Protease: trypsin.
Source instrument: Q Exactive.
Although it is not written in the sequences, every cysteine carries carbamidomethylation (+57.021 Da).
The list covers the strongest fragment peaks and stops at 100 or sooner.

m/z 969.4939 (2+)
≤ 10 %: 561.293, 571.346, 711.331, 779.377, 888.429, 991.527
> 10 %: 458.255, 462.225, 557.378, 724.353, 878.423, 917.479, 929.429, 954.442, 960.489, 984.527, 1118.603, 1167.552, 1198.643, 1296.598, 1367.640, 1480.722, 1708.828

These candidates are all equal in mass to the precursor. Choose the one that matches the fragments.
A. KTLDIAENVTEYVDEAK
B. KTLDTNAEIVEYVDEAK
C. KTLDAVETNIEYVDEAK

A, KTLDIAENVTEYVDEAK.

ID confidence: high, 99%
Explained peaks:
458.255 b4
462.225 y4
561.293 y5
571.346 b5
724.353 y6
954.442 y8
960.489 p-H2O 2+
984.527 b9
1167.552 y10
1296.598 y11
1367.640 y12
1480.722 y13
1708.828 y15